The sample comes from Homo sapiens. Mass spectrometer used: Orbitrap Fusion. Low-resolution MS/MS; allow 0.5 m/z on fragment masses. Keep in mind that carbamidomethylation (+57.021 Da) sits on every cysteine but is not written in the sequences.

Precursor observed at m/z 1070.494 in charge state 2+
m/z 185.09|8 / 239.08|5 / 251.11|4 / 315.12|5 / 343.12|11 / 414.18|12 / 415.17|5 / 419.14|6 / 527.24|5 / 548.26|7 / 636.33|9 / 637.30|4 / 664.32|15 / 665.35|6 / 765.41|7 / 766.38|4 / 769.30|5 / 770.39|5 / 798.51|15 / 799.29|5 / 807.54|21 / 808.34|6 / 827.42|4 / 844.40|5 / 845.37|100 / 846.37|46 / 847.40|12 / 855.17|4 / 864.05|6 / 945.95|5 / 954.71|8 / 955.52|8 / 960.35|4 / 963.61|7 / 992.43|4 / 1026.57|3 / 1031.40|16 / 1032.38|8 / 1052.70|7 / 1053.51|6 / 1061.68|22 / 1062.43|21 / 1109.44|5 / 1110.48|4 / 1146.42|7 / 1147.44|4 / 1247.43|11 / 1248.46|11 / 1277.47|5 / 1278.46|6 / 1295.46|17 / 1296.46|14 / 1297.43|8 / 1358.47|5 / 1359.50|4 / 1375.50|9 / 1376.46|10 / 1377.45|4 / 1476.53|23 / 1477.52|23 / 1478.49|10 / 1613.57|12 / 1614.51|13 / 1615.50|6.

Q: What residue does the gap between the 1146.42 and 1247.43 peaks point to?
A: Here the gap is 101.01, a match for threonine (T) with its residue mass of 101.05.

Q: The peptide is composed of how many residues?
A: Its length is 19 residues.

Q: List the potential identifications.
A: {"VDQALHTQTDADPAEEYAR[+10.0083]": 0.99}

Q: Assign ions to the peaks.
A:
y1	185.09
y3	419.14
y4	548.26
y7	845.37
y8	960.35
y9	1031.40
y10	1146.42
y11	1247.43
y12	1375.50
y13	1476.53
y14	1613.57
y14 2+	807.54
y15 2+	864.05
y17 2+	963.61
b3	343.12
b4	414.18
b5	527.24
b6	664.32
b7	765.41
b10	1109.44
b12	1295.46
y2-NH3	239.08
y7-H2O	827.42
y12-NH3	1358.47
y14-H2O 2+	798.51
b12-H2O	1277.47
b12-NH3	1278.46
a3	315.12
a6	636.33
prec-H2O 2+	1061.68
b4 isotope	415.17
b6 isotope	665.35
b7 isotope	766.38
y7 isotope	846.37
y9 isotope	1032.38
b10 isotope	1110.48
y10 isotope	1147.44
y11 isotope	1248.46
b12 isotope	1296.46
y12-NH3 isotope	1359.50
y12 isotope	1376.46
y13 isotope	1477.52
y14 isotope	1614.51

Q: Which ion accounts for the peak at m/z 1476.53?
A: The peak at m/z 1476.53 is assigned to y13, which represents the last 13 residues (TQTDADPAEEYAR), charge 1+.

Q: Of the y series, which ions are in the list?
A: y1, y3, y4, y7, y8, y9, y10, y11, y12, y13, y14, y15 and y17.

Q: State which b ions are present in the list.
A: b3, b4, b5, b6, b7, b10 and b12.

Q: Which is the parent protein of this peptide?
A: Thimet oligopeptidase (THOP1, P52888), residues 560 to 578.